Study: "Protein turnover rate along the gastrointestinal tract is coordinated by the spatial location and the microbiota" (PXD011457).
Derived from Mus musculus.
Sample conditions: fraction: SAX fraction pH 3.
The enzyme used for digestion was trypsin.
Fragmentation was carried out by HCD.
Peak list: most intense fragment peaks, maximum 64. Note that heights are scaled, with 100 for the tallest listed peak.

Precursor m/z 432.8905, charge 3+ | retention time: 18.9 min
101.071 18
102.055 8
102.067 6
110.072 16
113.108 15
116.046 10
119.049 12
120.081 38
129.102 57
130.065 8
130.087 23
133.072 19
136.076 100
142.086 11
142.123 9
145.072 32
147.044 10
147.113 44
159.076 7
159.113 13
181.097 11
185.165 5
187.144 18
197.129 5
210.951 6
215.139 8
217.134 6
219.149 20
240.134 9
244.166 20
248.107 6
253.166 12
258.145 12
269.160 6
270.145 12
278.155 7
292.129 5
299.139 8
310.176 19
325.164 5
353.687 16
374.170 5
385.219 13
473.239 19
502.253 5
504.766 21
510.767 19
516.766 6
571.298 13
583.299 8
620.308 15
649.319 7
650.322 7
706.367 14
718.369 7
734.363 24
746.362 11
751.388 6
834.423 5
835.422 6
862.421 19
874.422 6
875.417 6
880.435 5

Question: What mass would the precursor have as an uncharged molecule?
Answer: Computed: 1295.650 Da. Method: (m/z − 1.00728) × 3.

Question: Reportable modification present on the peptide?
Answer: Yes, modified as follows: carbamidomethylation on C2 and carbamidomethylation on C9.

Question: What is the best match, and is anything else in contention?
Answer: KC[+57.0215]KPYGQKC[+57.0215]K [0.99]

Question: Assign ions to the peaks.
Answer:
136.076: immonium Y
129.102: y1-H2O+
147.113: y1+
145.072: b2++
734.363: b6+
130.087: y1-NH3+
504.766: y8++
862.421: b7+
101.071: immonium Q
620.308: y5+
706.367: a6+
880.435: y7+
834.423: a7+